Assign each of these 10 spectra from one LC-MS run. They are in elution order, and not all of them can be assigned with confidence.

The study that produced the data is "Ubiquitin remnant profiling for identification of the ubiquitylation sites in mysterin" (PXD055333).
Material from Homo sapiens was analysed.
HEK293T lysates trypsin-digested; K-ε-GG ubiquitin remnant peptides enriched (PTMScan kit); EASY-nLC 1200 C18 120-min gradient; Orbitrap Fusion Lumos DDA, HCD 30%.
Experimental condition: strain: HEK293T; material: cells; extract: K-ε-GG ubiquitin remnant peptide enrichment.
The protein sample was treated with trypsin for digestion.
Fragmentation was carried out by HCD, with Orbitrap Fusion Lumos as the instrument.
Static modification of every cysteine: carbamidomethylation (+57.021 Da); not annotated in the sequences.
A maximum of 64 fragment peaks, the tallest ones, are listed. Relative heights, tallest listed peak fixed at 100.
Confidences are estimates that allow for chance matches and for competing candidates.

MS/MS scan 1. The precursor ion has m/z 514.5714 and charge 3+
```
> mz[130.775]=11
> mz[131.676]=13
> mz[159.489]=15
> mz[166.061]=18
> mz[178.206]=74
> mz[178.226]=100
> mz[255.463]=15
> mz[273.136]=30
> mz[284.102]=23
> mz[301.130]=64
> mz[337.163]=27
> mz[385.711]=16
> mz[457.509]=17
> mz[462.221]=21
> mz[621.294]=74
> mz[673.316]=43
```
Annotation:
y4 462.221
y6 +PN 673.316
y6^2+ 337.163
y10^2+ 621.294
b2 +YH 301.130
a2 273.136
Peptide candidates:
- YHPDK[+114.0429]NPNEGEK [0.90]
Cleavages seen: 3 of 11
Protein's organism: Homo sapiens

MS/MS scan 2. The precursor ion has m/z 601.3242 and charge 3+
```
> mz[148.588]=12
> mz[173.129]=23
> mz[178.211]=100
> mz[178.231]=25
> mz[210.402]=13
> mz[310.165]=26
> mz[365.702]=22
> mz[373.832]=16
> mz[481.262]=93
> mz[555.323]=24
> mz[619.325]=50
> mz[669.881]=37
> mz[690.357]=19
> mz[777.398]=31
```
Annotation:
y5 619.325
y5^2+ 310.165
y6 +A 690.357
y7 +S 777.398
y5-CH4SO 555.323
a2 173.129
Peptide candidates:
- SLK[+114.0429]QNINLSAPIM[+15.9949]SR [0.60]

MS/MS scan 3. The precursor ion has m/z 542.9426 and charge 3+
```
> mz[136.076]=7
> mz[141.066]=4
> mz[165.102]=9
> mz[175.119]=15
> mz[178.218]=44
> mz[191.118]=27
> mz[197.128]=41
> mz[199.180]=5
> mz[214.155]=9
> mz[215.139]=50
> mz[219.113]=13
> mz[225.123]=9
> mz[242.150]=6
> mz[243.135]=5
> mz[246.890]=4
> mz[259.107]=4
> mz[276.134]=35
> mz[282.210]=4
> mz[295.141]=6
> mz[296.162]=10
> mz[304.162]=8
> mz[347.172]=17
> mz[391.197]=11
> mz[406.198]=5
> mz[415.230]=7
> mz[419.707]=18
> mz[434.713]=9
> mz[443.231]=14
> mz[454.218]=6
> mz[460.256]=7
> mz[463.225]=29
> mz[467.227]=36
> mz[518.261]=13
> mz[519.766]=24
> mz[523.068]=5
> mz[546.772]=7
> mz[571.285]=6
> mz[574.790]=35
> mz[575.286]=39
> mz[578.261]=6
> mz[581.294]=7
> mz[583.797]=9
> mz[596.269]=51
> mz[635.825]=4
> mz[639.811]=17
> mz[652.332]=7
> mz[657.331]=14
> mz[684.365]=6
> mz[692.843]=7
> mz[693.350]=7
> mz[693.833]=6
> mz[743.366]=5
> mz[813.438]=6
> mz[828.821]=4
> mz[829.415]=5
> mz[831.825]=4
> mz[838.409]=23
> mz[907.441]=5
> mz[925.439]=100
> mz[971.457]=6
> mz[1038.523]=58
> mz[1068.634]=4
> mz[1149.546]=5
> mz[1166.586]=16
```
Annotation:
y1 +R 175.119
y2 +E 304.162
y3 +Y 467.227
y4 +E 596.269
y5 +K[+114.0429] 838.409
y5^2+ 419.707
y6 +S 925.439
y6^2+ 463.225
y7 +I 1038.523
y7^2+ 519.766
y8 +Q 1166.586
y8^2+ 583.797
y9^2+ +F 657.331
y10^2+ +A 692.843
b2 +EL 243.135
y4-H2O 578.261
y6-H2O^2+ 454.218
y8-H2O^2+ 574.790
y8-NH3^2+ 575.286
b2-H2O 225.123
b3-H2O 296.162
b4-H2O 443.231
b5-H2O 571.285
a2 215.139
int. AF-CO 191.118
int. QI-CO 214.155
int. AF 219.113
int. QI 242.150
int. FQ 276.134
int. AFQ 347.172
int. LAFQ 460.256
immonium Y 136.076
y10^2+ isotope 693.350
Peptide candidates:
- ELAFQISK[+114.0429]EYER [0.99]
Cleavages seen: 10 of 11

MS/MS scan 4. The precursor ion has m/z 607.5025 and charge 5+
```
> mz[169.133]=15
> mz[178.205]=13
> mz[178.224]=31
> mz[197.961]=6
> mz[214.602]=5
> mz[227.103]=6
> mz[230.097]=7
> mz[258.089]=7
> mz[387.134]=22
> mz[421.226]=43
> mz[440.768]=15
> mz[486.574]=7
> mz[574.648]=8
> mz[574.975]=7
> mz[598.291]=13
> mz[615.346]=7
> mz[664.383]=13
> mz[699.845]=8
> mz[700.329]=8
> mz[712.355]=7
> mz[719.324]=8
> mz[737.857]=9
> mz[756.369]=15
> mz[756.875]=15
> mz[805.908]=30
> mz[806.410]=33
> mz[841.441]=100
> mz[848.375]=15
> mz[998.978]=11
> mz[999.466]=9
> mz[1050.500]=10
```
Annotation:
y4 615.346
y6 +PE 841.441
y6^2+ 421.226
y11^2+ 712.355
b7 719.324
b8 +E 848.375
b14^2+ 756.369
b15^2+ +V 805.908
b18^2+ +PCE 998.978
int. EP 227.103
int. PCE 387.134
int. PEEK[+114.0429] 598.291
b14^2+ isotope 756.875
b15^2+ isotope 806.410
Peptide candidates:
- AKDTSSEEVNLSHIVPCEPVPEEK[+114.0429]PK [0.70]
- AKDTSSEEVNLSHIVPCEPVPEEKPK[+114.0429] [0.15]
Protein's organism: Homo sapiens

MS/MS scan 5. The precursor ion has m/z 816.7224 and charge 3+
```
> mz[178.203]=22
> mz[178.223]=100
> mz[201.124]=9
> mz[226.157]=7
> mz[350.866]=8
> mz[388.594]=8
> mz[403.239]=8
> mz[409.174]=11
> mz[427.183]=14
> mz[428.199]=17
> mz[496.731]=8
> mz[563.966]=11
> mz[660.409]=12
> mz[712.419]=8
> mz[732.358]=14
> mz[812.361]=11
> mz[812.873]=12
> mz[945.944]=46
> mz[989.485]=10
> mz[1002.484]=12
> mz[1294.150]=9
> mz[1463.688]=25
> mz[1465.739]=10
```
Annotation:
y5 660.409
y12 1463.688
y12^2+ 732.358
y13^2+ +C 812.361
y16^2+ +PAV 945.944
y17^2+ +L 1002.484
b4-H2O 427.183
a2 201.124
Peptide candidates:
- EVESLPAVCPSDGCTWK[+114.0429]GTLK [0.75]
- EVESLPAVCPSDGCTWKGTLK[+114.0429] [0.15]
Protein's organism: Homo sapiens

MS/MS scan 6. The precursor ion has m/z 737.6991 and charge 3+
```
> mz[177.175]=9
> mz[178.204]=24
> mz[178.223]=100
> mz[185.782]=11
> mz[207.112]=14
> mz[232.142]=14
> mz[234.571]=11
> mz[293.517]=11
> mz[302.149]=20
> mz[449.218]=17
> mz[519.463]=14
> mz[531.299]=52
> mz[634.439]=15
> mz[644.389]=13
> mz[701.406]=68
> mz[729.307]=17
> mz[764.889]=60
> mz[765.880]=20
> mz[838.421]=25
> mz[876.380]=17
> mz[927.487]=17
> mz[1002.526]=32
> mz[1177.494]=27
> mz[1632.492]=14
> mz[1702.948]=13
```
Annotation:
y2 +GR 232.142
y4 +GK[+114.0429] 531.299
y5 +L 644.389
y6 +G 701.406
y9 +SDV 1002.526
y15^2+ 764.889
y16^2+ +F 838.421
a2 207.112
int. PGF 302.149
int. PGFF 449.218
Peptide candidates:
- FSPGFFPGTGDVSDVGLGK[+114.0429]GR [0.90]
Cleavages seen: 7 of 20
Protein's organism: Homo sapiens

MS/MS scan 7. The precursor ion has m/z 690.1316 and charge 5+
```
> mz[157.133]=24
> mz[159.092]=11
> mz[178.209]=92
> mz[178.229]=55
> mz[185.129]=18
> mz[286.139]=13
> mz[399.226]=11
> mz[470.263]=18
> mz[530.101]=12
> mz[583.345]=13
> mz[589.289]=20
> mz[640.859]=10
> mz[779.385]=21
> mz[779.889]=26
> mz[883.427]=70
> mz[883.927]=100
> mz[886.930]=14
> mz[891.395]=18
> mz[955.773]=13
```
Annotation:
y13^2+ 883.427
y13^3+ 589.289
b2 +AI 185.129
b4 +VD 399.226
b5 +A 470.263
b6 +L 583.345
a2 157.133
int. VDA 286.139
immonium W 159.092
y13^2+ isotope 883.927
Peptide candidates:
- AIVDALPPPCESACTVPTDVDKWFHHQK[+114.0429]N [0.35]
- AIVDALPPPCESACTVPTDVDK[+114.0429]WFHHQKN [0.25]

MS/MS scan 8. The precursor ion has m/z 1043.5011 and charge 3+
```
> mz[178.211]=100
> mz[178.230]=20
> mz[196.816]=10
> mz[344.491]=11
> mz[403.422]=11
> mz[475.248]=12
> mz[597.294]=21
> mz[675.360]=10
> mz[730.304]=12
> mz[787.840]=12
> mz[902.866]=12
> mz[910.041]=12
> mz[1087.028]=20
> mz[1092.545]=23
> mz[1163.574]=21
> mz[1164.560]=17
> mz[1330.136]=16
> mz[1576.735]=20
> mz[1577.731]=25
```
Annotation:
y5 475.248
y7 +SL 675.360
y12 1092.545
y13 +A 1163.574
y17 1576.735
y21^2+ 1087.028
b10-H2O 1164.560
int. PEK[+114.0429]Q 597.294
y17 isotope 1577.731
Peptide candidates:
- EVELNELEPEK[+114.0429]QPMNAASGAAMSLAGAEK [0.60]

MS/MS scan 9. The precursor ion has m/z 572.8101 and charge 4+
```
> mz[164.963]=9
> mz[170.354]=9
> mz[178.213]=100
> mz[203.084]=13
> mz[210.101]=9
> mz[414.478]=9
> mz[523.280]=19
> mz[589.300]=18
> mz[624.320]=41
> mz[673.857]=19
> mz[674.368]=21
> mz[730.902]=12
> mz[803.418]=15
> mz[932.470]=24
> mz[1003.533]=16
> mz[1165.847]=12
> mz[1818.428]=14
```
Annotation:
y7 932.470
y8^2+ +L 523.280
y10^2+ +AM 624.320
y11^2+ +V 673.857
Peptide candidates:
- IGISK[+114.0429]SELVAMLEEEELRK [0.90]
Cleavages seen: 4 of 18
Protein's organism: Homo sapiens

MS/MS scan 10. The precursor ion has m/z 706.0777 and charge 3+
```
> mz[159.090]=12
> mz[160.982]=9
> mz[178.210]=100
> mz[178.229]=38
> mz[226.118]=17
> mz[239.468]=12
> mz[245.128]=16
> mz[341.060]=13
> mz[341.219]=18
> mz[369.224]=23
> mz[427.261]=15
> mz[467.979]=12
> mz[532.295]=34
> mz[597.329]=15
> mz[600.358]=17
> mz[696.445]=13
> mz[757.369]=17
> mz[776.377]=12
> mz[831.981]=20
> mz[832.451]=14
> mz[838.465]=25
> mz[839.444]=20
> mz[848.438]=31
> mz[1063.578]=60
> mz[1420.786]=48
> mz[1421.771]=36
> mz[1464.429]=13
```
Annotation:
y5 597.329
y7 +LQ 838.465
y9 +PQ 1063.578
y9^2+ 532.295
y12 +PFL 1420.786
b4 341.219
b6 +LK[+114.0429] 696.445
Peptide candidates:
- VGIALK[+114.0429]PFLPQLQTTFTK [0.90]
Cleavages seen: 5 of 17
Protein's organism: Homo sapiens